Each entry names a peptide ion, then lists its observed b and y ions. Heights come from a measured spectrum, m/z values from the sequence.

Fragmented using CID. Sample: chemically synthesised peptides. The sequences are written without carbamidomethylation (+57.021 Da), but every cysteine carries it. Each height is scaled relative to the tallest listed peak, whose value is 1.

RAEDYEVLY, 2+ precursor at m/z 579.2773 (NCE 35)
182.081:0.15 y1+
228.146:0.03 b2+
295.165:0.26 y2+
394.234:0.03 y3+
432.198:0.21 b7++
472.215:0.03 b4+
488.740:1.00 b8++
523.276:0.02 y4+
635.278:0.03 b5+
764.321:0.06 b6+
863.389:0.70 b7+
976.473:0.39 b8+

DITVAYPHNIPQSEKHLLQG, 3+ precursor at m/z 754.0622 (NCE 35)
229.118:0.02 b2+
330.166:0.05 b3+
429.234:0.03 b4+
430.266:0.01 y4+
500.271:0.06 b5+
567.325:0.03 y5+
568.807:0.16 y10++
611.317:0.04 b11++
625.349:0.03 y11++
663.335:0.04 b6+
682.370:0.03 y12++
695.420:0.03 y6+
718.862:0.03 b13++
799.426:0.69 y14++
880.958:0.53 y15++
897.446:0.02 b8+
911.495:0.03 y8+
916.476:1.00 y16++
966.010:0.33 y17++
972.502:0.07 b17++
1011.489:0.01 b9+
1016.534:0.68 y18++
1029.044:0.23 b18++
1124.573:0.07 b10+
1136.606:0.09 y10+

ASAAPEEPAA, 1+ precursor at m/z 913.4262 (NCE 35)
387.187:0.04 y4+
527.246:0.02 b6+
613.283:1.00 y6+
656.289:0.83 b7+
684.320:0.20 y7+
753.341:0.03 b8+
755.357:0.05 y8+
824.378:0.21 b9+

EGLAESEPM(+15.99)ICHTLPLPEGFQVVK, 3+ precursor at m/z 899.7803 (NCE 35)
300.155:0.01 b3+
371.193:0.01 b4+
452.250:0.06 y8++
500.235:0.04 b5+
557.319:0.12 y10++
587.267:0.01 b6+
677.398:0.03 y6+
685.789:0.01 b12++
716.310:0.07 b7+
732.914:0.04 y13++
736.313:0.05 b13++
792.855:0.24 b14++
813.362:0.07 b8+
841.382:0.06 b15++
869.471:0.06 y15++
903.493:0.06 y8+
942.989:0.01 y16++
960.398:0.02 b9+
991.516:1.00 y17++
1016.578:0.02 y9+
1039.482:0.01 b19++
1056.037:0.22 y18++
1073.482:0.01 b10+
1099.553:0.89 y19++
1113.630:0.52 y10+
1164.074:0.40 y20++
1199.593:0.33 y21++
1226.714:0.03 y11+
1276.114:0.01 b23++
1327.762:0.01 y12+
1584.703:0.03 b14+

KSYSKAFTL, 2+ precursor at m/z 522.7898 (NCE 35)
216.134:0.06 b2+
233.150:0.15 y2+
379.198:0.04 b3+
380.218:0.03 y3+
406.719:0.04 b7++
415.226:0.02 y7++
451.255:0.01 y4+
457.243:0.20 b8++
458.742:0.01 y8++
466.230:0.27 b4+
579.350:0.06 y5+
594.325:0.11 b5+
665.362:0.07 b6+
666.382:0.20 y6+
812.430:0.19 b7+
829.445:0.32 y7+
913.478:0.03 b8+
916.477:1.00 y8+

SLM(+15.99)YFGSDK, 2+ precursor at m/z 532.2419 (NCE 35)
201.123:0.16 b2+
262.140:0.02 y2+
348.159:0.10 b3+
349.172:0.05 y3+
406.193:0.15 y4+
432.184:0.60 y7++
488.726:0.07 y8++
511.222:0.07 b4+
553.262:0.16 y5+
658.291:0.07 b5+
715.312:0.03 b6+
716.325:0.59 y6+
802.344:0.02 b7+
863.360:1.00 y7+
917.371:0.03 b8+